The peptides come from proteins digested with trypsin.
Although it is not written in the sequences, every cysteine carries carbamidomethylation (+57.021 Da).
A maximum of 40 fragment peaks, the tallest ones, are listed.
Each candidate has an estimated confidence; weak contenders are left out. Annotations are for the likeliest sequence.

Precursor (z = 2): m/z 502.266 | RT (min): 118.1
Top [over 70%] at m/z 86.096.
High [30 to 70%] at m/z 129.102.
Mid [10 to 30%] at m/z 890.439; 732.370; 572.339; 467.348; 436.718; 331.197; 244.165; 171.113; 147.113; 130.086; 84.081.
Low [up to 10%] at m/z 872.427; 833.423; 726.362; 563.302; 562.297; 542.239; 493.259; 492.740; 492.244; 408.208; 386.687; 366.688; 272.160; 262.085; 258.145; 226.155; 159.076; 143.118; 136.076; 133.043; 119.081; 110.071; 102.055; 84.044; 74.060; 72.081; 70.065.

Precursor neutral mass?
Multiplying (m/z − 1.00728) by 2 gives a neutral mass of 1002.517 Da.

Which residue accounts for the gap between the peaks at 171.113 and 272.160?
The residue matching the gap of 101.047 is threonine (T), residue mass 101.048.

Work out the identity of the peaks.
y1 +K: 147.11
y2 +P: 244.17
y3 +S: 331.20
y6 +GAI: 572.34
y7 +C: 732.37
y7^2+: 366.69
y8 +T: 833.42
y9 +G: 890.44
b2 +IG: 171.11
b3 +T: 272.16
y1-18: 129.10
y1-17: 130.09
y2-18: 226.16
y8-18^2+: 408.21
y9-18: 872.43
y9-18^2+: 436.72
b6-18: 542.24
a2: 143.12
precursor-18^2+: 493.26
internal GT: 159.08
internal TC: 262.09
imm(P): 70.07
imm(T): 74.06
imm(K-17): 84.08
imm(L/I): 86.10
imm(C(cam)): 133.04

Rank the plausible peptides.
IGTCGAISPK [99%]